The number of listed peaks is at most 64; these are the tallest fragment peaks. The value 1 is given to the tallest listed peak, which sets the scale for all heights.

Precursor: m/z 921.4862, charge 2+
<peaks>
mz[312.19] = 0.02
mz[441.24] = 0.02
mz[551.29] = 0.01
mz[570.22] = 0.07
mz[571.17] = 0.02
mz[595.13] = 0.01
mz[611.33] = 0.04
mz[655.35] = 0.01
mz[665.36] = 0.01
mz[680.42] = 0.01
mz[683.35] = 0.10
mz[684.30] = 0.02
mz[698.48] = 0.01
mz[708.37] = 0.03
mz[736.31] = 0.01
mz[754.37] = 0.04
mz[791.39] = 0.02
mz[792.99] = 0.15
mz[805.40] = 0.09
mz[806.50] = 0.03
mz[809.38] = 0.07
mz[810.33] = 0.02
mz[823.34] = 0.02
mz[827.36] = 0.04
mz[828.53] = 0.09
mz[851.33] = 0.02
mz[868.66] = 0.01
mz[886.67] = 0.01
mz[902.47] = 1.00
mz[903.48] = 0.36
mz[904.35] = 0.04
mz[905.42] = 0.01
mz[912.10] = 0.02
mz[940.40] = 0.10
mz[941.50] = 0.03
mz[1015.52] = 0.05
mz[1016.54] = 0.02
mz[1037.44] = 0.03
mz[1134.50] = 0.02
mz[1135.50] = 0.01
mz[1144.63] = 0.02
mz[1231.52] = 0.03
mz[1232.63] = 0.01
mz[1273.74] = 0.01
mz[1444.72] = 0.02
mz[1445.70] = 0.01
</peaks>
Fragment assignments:
y5+ 611.33
y6+ +P 708.37
y7+ +P 805.40
y8+ +P 902.47
y9+ +L 1015.52
y10+ +E 1144.63
y14++ 792.99
y15++ +A 828.53
b8+ 827.36
b9+ +L 940.40
b10+ +P 1037.44
b11+ +P 1134.50
b12+ +P 1231.52
b6-H2O+ 551.29
b8-H2O+ 809.38
y7+ iso1 806.50
y8+ iso1 903.48
b9+ iso1 941.50
y9+ iso1 1016.54
b11+ iso1 1135.50
b12+ iso1 1232.63
Call: SVAPVDEELPPPPPELR
Confidence in the match: 99%
PTMs: none; Monoisotopic mass: 1840.9571 Da; Mass error: +0.4 ppm; Explained intensity: 80%; Observed mass: 1840.958 Da

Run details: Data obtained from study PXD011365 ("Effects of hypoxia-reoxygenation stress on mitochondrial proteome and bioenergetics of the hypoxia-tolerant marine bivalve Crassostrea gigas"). Derived from Magallana gigas. Sample conditions: material: gill mitochondria; extract: phosphoprotein-enriched mitochondrial proteins. For digestion, trypsin was used. Fragment tolerance: 0.5 m/z.